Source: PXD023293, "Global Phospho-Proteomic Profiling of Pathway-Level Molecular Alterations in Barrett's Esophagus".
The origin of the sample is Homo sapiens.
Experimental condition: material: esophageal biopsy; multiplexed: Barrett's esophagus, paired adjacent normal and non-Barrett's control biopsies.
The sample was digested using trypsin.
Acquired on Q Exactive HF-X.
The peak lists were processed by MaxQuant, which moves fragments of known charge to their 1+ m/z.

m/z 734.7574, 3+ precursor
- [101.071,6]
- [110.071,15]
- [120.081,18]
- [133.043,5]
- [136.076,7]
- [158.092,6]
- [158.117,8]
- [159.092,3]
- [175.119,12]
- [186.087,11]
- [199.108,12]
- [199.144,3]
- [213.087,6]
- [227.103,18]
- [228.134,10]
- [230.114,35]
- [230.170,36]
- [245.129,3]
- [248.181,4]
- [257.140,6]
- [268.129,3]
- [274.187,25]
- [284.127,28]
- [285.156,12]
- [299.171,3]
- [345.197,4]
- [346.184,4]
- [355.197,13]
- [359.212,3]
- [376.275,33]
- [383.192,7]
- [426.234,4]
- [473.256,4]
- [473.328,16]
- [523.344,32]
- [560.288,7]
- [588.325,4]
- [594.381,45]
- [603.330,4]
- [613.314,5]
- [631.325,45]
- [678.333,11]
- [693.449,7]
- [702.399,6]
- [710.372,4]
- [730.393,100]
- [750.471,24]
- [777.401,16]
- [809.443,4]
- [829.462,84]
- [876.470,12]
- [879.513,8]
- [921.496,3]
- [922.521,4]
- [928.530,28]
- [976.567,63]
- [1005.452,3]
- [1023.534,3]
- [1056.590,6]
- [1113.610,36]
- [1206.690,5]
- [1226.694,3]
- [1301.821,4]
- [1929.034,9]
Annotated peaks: 376.28 -> y1 +K[+229.1629] | 523.34 -> y2 +F | 594.38 -> y3 +A | 693.45 -> y4 +V | 750.47 -> y5 +G | 879.51 -> y6 +E | 976.57 -> y7 +P | 345.20 -> b1 +[+229.1629]-D | 473.26 -> b2 +Q | 560.29 -> b3 +S | 631.33 -> b4 +A | 730.39 -> b5 +V | 829.46 -> b6 +V | 928.53 -> b7 +V | 1056.59 -> b8 +Q | 1113.61 -> b9 +G | 1226.69 -> b10 +L | 613.31 -> b4-H2O | 603.33 -> a4 | 702.40 -> a5 | 158.09 -> internal QG-CO | 186.09 -> internal QG | 199.11 -> internal PE-CO | 199.14 -> internal VV | 227.10 -> internal PE | 228.13 -> internal VQ | 284.13 -> internal PEG | 285.16 -> internal VQG | 299.17 -> internal QGL | 383.19 -> internal PEGV | 101.07 -> imm. Q | 120.08 -> imm. F | 230.17 -> whole tag
Possible sequences:
  [+229.1629]-DQSAVVVQGLPEGVAFK[+229.1629], probability 99%
PTMs: a TMT 6/10/11-plex tag on the N-terminus and a TMT 6/10/11-plex tag on K17
Chemical formula: C94[13C]8H166N22[15N]2O29
Calculated mass: 2201.2462 Da
Precursor error: +1.9 ppm
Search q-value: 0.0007